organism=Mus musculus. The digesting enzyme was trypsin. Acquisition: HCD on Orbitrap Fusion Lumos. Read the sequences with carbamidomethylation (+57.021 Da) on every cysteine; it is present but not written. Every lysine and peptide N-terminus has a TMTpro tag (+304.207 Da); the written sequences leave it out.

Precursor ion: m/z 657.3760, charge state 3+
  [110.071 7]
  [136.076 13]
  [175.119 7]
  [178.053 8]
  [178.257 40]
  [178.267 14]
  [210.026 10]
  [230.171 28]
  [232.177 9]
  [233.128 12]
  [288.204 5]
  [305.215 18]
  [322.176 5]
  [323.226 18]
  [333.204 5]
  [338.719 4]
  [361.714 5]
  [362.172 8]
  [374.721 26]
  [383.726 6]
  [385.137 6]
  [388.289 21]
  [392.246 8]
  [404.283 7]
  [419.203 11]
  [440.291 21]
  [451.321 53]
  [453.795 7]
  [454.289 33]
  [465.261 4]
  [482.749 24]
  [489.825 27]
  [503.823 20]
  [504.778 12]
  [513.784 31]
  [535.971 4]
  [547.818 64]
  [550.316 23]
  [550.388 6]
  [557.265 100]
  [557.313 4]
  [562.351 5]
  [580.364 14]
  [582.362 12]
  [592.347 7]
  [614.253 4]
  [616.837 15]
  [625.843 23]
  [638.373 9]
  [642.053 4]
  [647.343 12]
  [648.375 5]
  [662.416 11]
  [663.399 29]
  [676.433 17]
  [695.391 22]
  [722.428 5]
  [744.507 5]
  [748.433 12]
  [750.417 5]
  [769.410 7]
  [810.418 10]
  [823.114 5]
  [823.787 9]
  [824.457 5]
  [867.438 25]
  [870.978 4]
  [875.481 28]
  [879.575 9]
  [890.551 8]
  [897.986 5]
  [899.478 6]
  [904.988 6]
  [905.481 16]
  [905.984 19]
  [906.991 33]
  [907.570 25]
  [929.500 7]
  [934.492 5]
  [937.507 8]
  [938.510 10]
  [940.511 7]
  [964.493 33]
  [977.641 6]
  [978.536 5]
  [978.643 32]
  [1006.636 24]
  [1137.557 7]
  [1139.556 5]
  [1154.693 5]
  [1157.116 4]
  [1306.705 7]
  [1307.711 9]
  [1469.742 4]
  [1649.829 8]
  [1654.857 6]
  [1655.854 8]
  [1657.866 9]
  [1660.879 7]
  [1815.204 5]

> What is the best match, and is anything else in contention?
RAVLYVPGN(deam)DEK
Confidence: 0.99

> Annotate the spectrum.
imm(Y)	136.076
tag ion	305.215
int PGN(deam)D	385.137
y1	451.321
b5++	454.289
y6++	482.749
b6++	503.823
y2-H2O	562.351
y2	580.364
b9++	638.373
y3	695.391
b4	744.507
y4	810.418
y5	867.438
a5	879.575
b5-NH3	890.551
b5	907.570
y6	964.493
a6	978.643
b6	1006.636

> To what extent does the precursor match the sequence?
Calculation gives m/z 657.3783, hence an error of -3.4 ppm.